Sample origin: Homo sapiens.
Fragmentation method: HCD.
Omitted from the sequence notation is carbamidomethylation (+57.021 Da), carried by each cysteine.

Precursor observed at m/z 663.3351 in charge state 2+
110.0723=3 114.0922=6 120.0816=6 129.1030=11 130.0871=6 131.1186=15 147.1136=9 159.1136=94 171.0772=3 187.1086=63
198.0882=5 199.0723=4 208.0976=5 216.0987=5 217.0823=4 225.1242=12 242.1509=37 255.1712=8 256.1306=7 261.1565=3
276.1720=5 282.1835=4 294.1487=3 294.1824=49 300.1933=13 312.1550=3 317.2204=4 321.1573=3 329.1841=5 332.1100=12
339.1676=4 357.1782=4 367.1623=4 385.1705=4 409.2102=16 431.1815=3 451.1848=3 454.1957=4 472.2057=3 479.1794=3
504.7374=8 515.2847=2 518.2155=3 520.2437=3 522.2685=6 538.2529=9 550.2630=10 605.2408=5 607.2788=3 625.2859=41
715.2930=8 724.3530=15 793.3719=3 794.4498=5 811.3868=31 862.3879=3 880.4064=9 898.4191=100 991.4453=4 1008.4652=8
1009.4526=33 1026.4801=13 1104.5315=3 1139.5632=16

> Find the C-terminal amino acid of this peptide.
Lysine, symbol K.

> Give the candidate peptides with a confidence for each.
SVLQSSVSEDFK
Chance of being right: 0.99

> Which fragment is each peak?
120.08 [immonium F] | 129.10 [y1-H2O] | 130.09 [y1-NH3] | 147.11 [y1] | 159.11 [a2] | 187.11 [b2] | 198.09 [int. QS-H2O] | 199.07 [int. SE-H2O] | 216.10 [int. QS] | 217.08 [int. SE] | 242.15 [int. LQ] | 276.17 [y2-H2O] | 282.18 [b3-H2O] | 294.18 [y2] | 300.19 [b3] | 329.18 [int. LQS] | 332.11 [int. SED] | 409.21 [y3] | 431.18 [int. VSED] | 479.18 [int. SEDF] | 504.74 [y9-H2O(2+)] | 515.28 [b5] | 520.24 [y4-H2O] | 538.25 [y4] | 607.28 [y5-H2O] | 625.29 [y5] | 724.35 [y6] | 793.37 [y7-H2O] | 811.39 [y7] | 880.41 [y8-H2O] | 898.42 [y8] | 1008.47 [y9-H2O] | 1009.45 [y9-NH3] | 1026.48 [y9] | 1139.56 [y10]

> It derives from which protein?
Neuropilin-1 (NRP1, O14786), residues 263 to 274.

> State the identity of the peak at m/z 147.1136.
m/z 147.1136 represents y1, namely the last residue (K), charge 1+.

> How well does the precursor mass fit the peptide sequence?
+3.5 ppm, based on a calculated m/z of 663.3328.